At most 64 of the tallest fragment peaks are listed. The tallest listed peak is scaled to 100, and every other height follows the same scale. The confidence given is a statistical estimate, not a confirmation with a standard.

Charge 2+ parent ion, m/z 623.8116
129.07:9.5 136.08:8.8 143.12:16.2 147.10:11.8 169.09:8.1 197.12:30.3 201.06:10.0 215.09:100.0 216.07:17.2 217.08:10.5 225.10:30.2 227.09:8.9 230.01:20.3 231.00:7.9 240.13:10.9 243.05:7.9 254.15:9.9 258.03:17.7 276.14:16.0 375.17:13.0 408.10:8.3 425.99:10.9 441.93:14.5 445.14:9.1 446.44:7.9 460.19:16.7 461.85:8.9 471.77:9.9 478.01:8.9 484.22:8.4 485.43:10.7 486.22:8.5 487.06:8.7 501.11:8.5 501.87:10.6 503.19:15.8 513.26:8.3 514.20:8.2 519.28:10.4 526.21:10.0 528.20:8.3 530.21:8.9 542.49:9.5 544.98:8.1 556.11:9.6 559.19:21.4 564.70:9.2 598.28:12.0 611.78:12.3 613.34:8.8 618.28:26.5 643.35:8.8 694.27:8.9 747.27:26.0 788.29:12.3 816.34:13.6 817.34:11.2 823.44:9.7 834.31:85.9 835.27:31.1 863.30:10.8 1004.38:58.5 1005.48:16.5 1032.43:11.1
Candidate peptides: {"EIGLSEDQVEK": "high"}
Modifications: none
Monoisotopic mass: 1245.6089 Da
Precursor mass error: -0.2 ppm
Share of listed intensity explained: 48%
Bonds covered: 9 of 10
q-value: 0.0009
From protein: Histidine--tRNA ligase (hisS, Q117Y8)
Protein positions: 225-235
Species: Trichodesmium erythraeum
Precursor neutral mass: 1245.609 Da
Peak identities: y1-H2O (129.07), y1 (147.10), a2 (215.09), b2-H2O (225.10), b2 (243.05), y2 (276.14), y3 (375.17), y4 (503.19), y10++ (559.19), y5 (618.28), y6 (747.27), y7-H2O (816.34), y7 (834.31), y7 M+1 (835.27), y9 (1004.38), y9 M+1 (1005.48)

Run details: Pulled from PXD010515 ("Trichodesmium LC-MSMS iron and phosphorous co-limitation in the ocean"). Derived from Trichodesmium erythraeum IMS101. Experimental condition: strain: IMS101. The digesting enzyme was trypsin. MS/MS acquired on Orbitrap Fusion. Expect fragment mass errors of up to 0.5 m/z.